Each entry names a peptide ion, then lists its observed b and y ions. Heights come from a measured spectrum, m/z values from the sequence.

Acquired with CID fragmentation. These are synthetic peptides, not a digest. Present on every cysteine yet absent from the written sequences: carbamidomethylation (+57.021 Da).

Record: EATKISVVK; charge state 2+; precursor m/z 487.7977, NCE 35
147.113 144 y1
201.087 36 b2
246.181 138 y2
272.160 17 b5++
273.186 8 y5++
302.135 26 b3
337.234 39 y6++
345.250 57 y3
365.211 34 b7++
387.758 472 y7++
414.745 80 b8++
423.276 422 y8++
432.282 999 y4
543.314 41 b5
545.366 416 y5
630.346 35 b6
673.461 115 y6
729.414 91 b7
774.508 271 y7
828.483 299 b8
845.545 32 y8

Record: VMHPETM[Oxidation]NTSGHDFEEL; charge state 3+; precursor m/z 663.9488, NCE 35
231.116 76 b2
233.118 1 b4++
261.145 107 y2
297.639 5 b5++
348.163 13 b6++
368.175 23 b3
390.187 55 y3
395.174 5 y6++
421.680 63 b7++
423.685 10 y7++
465.228 24 b4
467.201 35 y8++
478.702 87 b8++
517.725 48 y9++
529.226 365 b9++
537.255 43 y4
572.742 107 b10++
574.746 75 y10++
594.270 44 b5
601.252 46 b11++
648.264 100 y11++
652.282 999 y5
669.782 23 b12++
695.318 16 b6
698.788 19 y12++
727.295 149 b13++
763.309 13 y13++
789.341 25 y6
800.830 760 b14++
811.836 12 y14++
842.354 122 b7
846.363 134 y7
880.365 451 y15++
933.395 190 y8
945.885 10 y16++
956.396 50 b8
1034.443 64 y9
1057.444 25 b9
1144.476 11 b10
1148.485 34 y10
1201.498 6 b11
1453.583 2 b13

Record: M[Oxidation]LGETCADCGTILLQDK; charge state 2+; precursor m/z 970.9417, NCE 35
318.148 35 b3
390.198 248 y3
444.263 6 y8++
447.191 135 b4
503.282 621 y4
524.279 3 y9++
548.238 88 b5
616.366 999 y5
617.311 248 y11++
697.326 66 y12++
708.269 81 b6
729.451 316 y6
747.850 58 y13++
779.306 104 b7
812.371 44 y14++
830.498 190 y7
840.882 186 y15++
887.520 453 y8
894.333 315 b8
897.424 73 y16++
1047.550 693 y9
1054.364 105 b9
1111.385 40 b10
1162.577 739 y10
1212.433 115 b11
1233.614 609 y11
1325.517 322 b12
1393.645 638 y12
1438.601 290 b13
1494.693 599 y13
1551.685 233 b14
1623.735 102 y14
1679.744 113 b15
1680.757 326 y15
1793.841 12 y16
1794.771 70 b16

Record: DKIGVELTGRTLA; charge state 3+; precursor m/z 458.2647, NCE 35
179.110 1 b3++
203.139 16 y2
207.621 1 b4++
244.129 109 b2
257.155 3 b5++
259.158 6 y5++
304.187 11 y3
309.682 135 y6++
321.676 78 b6++
357.213 180 b3
366.224 132 y7++
378.219 208 b7++
414.235 215 b4
428.742 845 b8++
430.745 73 y8++
460.288 3 y4
480.280 8 y9++
508.790 10 y10++
513.303 88 b5
517.309 612 y5
535.304 36 b10++
565.332 62 y11++
585.828 119 b11++
618.357 260 y6
629.380 17 y12++
642.346 999 b6
642.370 999 b12++
731.441 44 y7
755.430 114 b7
856.477 2 b8
860.484 1 y8

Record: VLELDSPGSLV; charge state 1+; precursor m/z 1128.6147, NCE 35
342.202 2 b3
375.224 2 y4
455.286 6 b4
472.277 554 y5
559.309 180 y6
570.313 16 b5
657.345 76 b6
674.336 32 y7
754.398 22 b7
787.420 83 y8
811.420 46 b8
898.452 323 b9
916.462 78 y9
1011.536 999 b10
1029.546 9 y10